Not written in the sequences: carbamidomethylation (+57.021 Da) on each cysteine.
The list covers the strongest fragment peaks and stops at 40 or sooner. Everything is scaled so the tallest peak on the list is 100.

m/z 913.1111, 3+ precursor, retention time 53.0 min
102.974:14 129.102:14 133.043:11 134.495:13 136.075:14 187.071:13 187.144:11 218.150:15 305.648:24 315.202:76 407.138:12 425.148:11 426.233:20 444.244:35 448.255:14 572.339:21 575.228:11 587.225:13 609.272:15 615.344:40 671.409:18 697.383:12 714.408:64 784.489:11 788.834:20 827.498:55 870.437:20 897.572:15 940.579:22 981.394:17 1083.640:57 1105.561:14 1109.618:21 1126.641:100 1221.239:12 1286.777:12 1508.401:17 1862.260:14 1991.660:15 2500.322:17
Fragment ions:
m/z 218.15: y2
m/z 315.20: y3
m/z 444.24: y4
m/z 615.34: y5
m/z 714.41: y6
m/z 827.50: y7
m/z 940.58: y8
m/z 1126.64: y10
m/z 425.15: b3
m/z 609.27: b5
m/z 981.39: b8
m/z 129.10: y1-H2O
m/z 426.23: y4-H2O
m/z 697.38: y6-NH3
m/z 1109.62: y10-NH3
m/z 407.14: b3-H2O
m/z 187.07: internal GE
m/z 133.04: immonium C(cam)
m/z 136.08: immonium Y
Best hit: YTCLAENEAGSQTSVGELIVK(carb)EPAK
Certainty: 0.40

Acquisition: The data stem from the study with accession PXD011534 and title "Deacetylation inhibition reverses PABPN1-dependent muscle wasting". Species: Mus musculus. Experimental condition: genotype: PABPN1 knockdown (shRNA); extract: acetyl-lysine peptide enrichment. Protein digestion was performed with trypsin. Instrument used: Q Exactive.